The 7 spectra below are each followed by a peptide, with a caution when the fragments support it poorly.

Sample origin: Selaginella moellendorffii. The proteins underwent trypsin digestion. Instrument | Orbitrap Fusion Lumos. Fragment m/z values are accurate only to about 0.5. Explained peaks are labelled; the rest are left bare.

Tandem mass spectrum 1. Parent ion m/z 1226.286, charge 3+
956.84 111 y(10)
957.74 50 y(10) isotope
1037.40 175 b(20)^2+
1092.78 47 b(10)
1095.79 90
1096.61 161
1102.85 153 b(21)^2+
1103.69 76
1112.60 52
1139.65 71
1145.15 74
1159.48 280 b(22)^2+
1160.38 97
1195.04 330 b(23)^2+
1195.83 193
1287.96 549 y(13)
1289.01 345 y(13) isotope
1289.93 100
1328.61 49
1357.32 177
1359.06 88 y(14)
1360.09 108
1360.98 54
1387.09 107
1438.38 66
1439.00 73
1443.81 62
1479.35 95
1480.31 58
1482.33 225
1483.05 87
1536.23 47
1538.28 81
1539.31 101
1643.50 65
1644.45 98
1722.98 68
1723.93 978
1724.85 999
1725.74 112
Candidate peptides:
1) LGSEQEGPFFGGASFSFLDVMLAPYAPGVVGVMGLK picked at isotope +2: 0.60

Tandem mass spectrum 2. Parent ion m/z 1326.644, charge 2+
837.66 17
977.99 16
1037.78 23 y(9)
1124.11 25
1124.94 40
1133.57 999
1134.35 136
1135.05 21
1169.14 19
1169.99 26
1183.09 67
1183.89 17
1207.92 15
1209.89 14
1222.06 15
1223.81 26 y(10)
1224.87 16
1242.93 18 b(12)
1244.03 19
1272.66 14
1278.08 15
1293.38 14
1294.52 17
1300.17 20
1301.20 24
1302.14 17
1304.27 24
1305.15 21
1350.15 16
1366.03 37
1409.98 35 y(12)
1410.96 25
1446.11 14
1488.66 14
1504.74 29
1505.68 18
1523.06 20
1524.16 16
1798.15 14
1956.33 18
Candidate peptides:
1) SSIVPPDASFQLGEWSLSSQMEQK picked at isotope +1: 0.40
2) SSIVPPDASFQ[Deamidated]LGEWSLSSQMEQK: 0.20
The 1 Da shift has two readings: isotope or deamidation.

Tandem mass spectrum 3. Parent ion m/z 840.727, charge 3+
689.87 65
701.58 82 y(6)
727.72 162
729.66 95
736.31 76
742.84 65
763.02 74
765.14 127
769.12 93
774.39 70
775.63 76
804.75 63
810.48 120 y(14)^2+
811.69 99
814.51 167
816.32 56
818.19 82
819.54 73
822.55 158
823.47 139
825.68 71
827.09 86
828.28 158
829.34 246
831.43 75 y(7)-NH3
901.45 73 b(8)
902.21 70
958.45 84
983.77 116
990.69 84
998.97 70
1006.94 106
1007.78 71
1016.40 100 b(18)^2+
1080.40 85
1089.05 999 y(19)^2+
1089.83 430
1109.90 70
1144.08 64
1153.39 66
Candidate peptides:
1) NTQPN[Deamidated]PTFHNFGDSNFLVADQR: 0.20
2) NTQPNPTFHN[Deamidated]FGDSNFLVADQR: 0.15
3) NTQPNPTFHNFGDSN[Deamidated]FLVADQR: 0.05
Too few site-determining ions to place the modification firmly.

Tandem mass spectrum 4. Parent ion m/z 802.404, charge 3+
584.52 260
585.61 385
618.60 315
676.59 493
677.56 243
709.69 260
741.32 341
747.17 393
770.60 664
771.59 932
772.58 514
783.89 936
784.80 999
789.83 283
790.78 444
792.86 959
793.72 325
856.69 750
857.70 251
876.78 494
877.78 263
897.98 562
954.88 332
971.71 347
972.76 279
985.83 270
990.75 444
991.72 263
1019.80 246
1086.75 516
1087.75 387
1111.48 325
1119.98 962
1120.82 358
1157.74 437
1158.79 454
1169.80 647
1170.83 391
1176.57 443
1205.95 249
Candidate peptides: no confident match

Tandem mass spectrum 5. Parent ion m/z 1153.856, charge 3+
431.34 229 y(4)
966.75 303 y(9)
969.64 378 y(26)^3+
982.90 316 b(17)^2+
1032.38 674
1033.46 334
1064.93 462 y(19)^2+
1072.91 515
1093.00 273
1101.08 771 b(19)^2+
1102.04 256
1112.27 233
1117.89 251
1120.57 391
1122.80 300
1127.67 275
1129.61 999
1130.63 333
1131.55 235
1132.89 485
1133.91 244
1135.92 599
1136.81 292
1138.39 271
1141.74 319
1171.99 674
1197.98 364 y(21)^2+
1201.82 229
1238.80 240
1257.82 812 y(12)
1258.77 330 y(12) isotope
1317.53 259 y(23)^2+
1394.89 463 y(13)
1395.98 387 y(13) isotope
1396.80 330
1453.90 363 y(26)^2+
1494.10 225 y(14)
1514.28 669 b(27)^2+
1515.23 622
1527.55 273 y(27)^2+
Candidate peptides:
1) GALYFSGEHTHEHYN[Deamidated]GYVHGAYYSGIDAANR picked at isotope +2: 0.90

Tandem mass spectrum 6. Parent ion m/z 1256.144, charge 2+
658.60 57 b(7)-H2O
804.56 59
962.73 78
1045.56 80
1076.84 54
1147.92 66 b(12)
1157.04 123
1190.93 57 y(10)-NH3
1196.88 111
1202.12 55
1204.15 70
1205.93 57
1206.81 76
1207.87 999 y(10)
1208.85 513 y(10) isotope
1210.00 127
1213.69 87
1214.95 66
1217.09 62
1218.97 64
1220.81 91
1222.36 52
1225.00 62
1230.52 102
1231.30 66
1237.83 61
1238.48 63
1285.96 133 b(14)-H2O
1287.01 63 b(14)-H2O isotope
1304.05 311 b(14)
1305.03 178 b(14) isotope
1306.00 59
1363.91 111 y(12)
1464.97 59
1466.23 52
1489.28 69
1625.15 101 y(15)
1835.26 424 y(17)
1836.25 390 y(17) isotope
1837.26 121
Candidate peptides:
1) AYASLGIPLGGFGVPPEEGFYVNR picked at isotope +1: 0.60

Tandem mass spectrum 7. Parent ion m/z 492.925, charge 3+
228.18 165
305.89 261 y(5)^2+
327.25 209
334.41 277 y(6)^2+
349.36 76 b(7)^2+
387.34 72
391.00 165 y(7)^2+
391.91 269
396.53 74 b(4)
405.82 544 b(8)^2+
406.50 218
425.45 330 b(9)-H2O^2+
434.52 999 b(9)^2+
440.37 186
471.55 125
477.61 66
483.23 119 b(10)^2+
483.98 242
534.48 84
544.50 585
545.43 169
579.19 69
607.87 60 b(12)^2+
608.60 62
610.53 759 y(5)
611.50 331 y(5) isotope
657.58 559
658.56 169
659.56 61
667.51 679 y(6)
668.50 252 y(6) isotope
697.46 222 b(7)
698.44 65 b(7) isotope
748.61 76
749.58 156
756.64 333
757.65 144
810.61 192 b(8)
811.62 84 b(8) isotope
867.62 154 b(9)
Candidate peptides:
1) AARPEGDLGPLHPF: 0.85